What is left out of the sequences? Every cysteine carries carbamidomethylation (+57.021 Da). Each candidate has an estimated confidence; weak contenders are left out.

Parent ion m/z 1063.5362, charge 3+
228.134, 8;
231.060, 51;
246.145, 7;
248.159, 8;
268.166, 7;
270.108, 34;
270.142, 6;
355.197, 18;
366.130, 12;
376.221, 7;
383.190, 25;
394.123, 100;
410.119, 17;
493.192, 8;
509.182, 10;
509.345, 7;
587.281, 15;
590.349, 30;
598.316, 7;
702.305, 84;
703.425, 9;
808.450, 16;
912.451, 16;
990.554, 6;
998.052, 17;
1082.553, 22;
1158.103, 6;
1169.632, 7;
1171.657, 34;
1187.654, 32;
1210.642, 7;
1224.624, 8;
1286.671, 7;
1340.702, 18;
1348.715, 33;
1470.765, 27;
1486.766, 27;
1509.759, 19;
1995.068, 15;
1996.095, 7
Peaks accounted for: 248.159 is y2; 376.221 is y3; 590.349 is y5; 703.425 is y6; 1171.657 is y10; 1286.671 is y11; 1470.765 is y13; 998.052 is y18^2; 231.060 is b2; 394.123 is b3; 493.192 is b4; 366.130 is a3; 270.108 is int(PGD); 383.190 is int(PGDL); 587.281 is int(PGDLGF)
Candidates:
* DDYVPGDLGFDP[Oxidation]LGLKPSDPEELITLQTK	20%
* DDYVPGDLGFDPLGLKP[Oxidation]SDPEELITLQTK	10%
* anything else	70%
Measured neutral mass: 3187.587 Da

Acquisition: The sample derives from Phaeodactylum tricornutum. Experimental condition: material: cells. Digested with trypsin. Measured on Q Exactive Plus.